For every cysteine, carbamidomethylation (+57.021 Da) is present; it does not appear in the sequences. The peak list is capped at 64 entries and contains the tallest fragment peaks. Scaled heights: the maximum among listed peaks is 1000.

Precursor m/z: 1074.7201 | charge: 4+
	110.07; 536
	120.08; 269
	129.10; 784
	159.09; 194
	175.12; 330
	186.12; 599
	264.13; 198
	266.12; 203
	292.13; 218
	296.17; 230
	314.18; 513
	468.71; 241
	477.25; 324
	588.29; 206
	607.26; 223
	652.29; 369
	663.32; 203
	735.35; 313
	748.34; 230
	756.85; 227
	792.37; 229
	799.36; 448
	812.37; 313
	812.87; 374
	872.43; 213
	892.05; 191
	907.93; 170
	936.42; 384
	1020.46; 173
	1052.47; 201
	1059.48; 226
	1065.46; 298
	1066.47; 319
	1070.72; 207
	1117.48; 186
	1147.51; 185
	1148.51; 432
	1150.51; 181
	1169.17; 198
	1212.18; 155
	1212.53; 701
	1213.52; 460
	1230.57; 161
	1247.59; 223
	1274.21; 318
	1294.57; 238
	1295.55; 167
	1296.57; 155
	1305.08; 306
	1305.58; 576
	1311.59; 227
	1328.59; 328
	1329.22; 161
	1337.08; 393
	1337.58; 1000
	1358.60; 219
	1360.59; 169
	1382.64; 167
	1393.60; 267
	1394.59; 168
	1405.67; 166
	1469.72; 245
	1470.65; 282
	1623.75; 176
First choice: GKQYWEYQFQHQPSQEECEGSSLSAVFEHFAMM(+15.99)QR (prob. 60%) or GKQYWEYQFQHQPSQEECEGSSLSAVFEHFAM(+15.99)MQR (prob. 35%)
The peaks do not settle the modification site.
Protein: Vitronectin (VTN, P04004)
Protein positions: 276-310
Organism: Homo sapiens
Ion assignments for the leading candidate: 1337.58 y23²⁺ iso1, 1212.53 y9, 186.12 b2, 1305.58 y23-CH4SO²⁺ iso1, 110.07 Imm-H, 314.18 b3, 1213.52 b9-NH3, 799.36 y6, 1337.08 y23²⁺, 936.42 y7, 812.87 b12²⁺ iso1, 652.29 y5, 175.12 y1, 477.25 b4, 1066.47 b8-NH3, 812.37 b12²⁺, 1305.08 y23-CH4SO²⁺, 1065.46 y8, 120.08 Imm-F, 468.71 y7²⁺, 1294.57 y10-NH3, 748.34 b11²⁺, 296.17 b3-H2O, 792.37 b6, 1311.59 y10, 607.26 b9-NH3²⁺, 292.13 int QY, 872.43 y7-CH4SO, 663.32 b5, 266.12 int QH, 264.13 int QY-CO, 159.09 Imm-W, 1623.75 b12, 1382.64 y11, 1405.67 y12-CH4SO, 1230.57 b9

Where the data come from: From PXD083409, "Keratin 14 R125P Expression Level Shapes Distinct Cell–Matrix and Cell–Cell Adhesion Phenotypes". The sample originates from Homo sapiens. Proteolytic enzyme: trypsin. MS/MS acquired on Q Exactive HF.